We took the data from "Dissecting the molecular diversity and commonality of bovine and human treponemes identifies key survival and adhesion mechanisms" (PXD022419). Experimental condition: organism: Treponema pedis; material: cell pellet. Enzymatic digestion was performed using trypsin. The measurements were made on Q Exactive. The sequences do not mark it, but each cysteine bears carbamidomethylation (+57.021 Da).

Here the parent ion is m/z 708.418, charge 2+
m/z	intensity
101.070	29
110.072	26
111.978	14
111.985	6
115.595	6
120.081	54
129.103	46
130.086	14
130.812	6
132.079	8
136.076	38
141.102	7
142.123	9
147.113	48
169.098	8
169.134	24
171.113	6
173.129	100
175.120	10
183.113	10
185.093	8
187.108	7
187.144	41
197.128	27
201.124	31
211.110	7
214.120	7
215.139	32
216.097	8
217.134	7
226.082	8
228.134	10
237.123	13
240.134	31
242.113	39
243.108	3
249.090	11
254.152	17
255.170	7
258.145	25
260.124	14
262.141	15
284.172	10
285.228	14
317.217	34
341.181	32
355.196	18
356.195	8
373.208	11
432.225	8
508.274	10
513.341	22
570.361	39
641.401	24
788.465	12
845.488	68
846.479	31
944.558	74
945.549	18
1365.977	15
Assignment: ITGTVVGFAGPVGLK
Reliability: 99%
Modified residues: none; Elemental formula: C66H110N16O18; Calculated monoisotopic mass: 1414.8184 Da; Intensity explained: 67%; Observed mass: 1414.821 Da
What each peak is: y1 (147.113); y3 (317.217); y5 (513.341); y6 (570.361); y7 (641.401); y8 (788.465); y9 (845.488); y10 (944.558); b2 (215.139); b4 (373.208); b9 (846.479); y1-18 (129.103); y1-17 (130.086); b2-18 (197.128); b3-18 (254.152); b4-18 (355.196); a2 (187.144); int GL (171.113); int TV-28 (173.129); int TV-18 (183.113); int TV (201.124); int GTV-18 (240.134); int TGT-18 (242.113); int GTV (258.145); int TGT (260.124); Imm-F (120.081)